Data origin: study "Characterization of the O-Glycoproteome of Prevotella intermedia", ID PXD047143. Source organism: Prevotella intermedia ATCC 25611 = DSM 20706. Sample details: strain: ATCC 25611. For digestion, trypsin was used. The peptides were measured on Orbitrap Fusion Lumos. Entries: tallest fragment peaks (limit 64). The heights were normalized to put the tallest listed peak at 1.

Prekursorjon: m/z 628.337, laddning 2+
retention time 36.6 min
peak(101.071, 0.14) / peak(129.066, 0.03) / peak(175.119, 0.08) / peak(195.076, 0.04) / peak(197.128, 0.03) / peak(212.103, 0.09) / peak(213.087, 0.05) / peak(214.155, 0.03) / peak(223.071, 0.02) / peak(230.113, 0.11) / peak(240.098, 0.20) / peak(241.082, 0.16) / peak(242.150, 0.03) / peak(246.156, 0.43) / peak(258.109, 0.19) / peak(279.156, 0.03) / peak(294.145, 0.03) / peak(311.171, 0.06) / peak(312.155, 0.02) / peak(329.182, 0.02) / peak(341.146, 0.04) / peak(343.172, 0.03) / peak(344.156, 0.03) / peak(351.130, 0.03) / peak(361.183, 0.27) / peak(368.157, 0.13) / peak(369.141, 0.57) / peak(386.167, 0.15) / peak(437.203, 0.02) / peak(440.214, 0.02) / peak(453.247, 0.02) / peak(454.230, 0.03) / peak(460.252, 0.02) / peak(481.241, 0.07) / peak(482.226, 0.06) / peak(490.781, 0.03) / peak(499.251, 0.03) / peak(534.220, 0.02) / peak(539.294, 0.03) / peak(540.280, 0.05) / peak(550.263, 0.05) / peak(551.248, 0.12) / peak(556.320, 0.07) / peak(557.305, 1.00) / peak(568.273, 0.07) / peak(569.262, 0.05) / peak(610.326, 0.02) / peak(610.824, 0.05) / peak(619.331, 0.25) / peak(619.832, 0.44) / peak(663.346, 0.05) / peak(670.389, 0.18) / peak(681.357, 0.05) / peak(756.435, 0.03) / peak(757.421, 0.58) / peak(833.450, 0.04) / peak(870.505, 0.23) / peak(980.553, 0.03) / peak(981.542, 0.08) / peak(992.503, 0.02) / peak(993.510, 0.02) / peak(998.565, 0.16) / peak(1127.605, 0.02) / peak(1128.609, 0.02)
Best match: QEQLSIPVN(+0.98)AR - medium; alternatively QEQISIPVN(+0.98)AR - very low
Mass alone cannot separate the I and L versions.
Fragment ions for the first candidate: a1 = 101.071; y1 = 175.119; internal PV = 197.128; internal QL-CO = 214.155; a2 = 230.113; b2-H2O = 240.098; b2-NH3 = 241.082; internal QL = 242.150; y2 = 246.156; b2 = 258.109; y5++ = 279.156; internal QLS-H2O = 311.171; internal PVN(+0.98) = 312.155; internal QLS = 329.182; y3-H2O = 343.172; y3-NH3 = 344.156; y3 = 361.183; b3-H2O = 368.157; b3-NH3 = 369.141; b3 = 386.167; y4 = 460.252; b4-H2O = 481.241; b4-NH3 = 482.226; y9-H2O++ = 490.781; b4 = 499.251; y5-NH3 = 540.280; y5 = 557.305; b5-H2O = 568.273; b5-NH3 = 569.262; parent-H2O++ = 619.331; y6 = 670.389; b6-H2O = 681.357; y7 = 757.421; y8 = 870.505; y9-H2O = 980.553; y9-NH3 = 981.542; b9-H2O = 992.503; b9-H2O isotope = 993.510; y9 = 998.565; y10 = 1127.605; y10 isotope = 1128.609